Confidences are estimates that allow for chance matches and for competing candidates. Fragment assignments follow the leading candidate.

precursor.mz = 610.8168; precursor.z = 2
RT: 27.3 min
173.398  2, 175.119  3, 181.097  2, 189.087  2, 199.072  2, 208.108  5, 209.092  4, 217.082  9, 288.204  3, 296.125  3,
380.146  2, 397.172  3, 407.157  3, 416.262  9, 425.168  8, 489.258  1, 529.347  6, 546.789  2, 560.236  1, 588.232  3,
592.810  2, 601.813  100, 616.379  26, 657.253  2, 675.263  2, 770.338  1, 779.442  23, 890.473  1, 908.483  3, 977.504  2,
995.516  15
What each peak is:
ion	m/z
y1	175.119
int. SE-CO	189.087
int. SE-H2O	199.072
b2-H2O	208.108
b2-NH3	209.092
int. SE	217.082
y2	288.204
b3-NH3	296.125
int. SEY	380.146
y3	416.262
b4-NH3	425.168
y8-H2O^2+	489.258
y4	529.347
y9^2+	546.789
b5-NH3	588.232
prec-H2O^2+	601.813
y5	616.379
b6-NH3	675.263
y6	779.442
y7-H2O	890.473
y7	908.483
y8-H2O	977.504
y8	995.516
Shortlist:
1. QPSEYSIQLR	0.99
PTMs: none
Calculated mass: 1219.6197 Da
Precursor mass error: -0.5 ppm
Matched intensity: 94%
Backbone bonds with an ion: 9 of 9
Source protein: Small ribosomal subunit protein uS4 (rpsD, A0A0D8FYR5)
Neutral mass: 1219.619 Da
Order not shown by the fragments: none

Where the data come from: The sample under study is from Ferrimicrobium acidiphilum DSM 19497. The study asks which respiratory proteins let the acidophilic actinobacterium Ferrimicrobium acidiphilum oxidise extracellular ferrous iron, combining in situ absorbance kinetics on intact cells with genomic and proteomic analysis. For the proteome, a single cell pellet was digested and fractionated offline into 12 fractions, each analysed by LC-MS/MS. Sample details: run type: fraction series; strain: DSM 19497; material: cells; fraction: basic reverse phase fraction 07. Digestion was done with trypsin. Spectra were acquired by HCD fragmentation; the instrument was Orbitrap Fusion.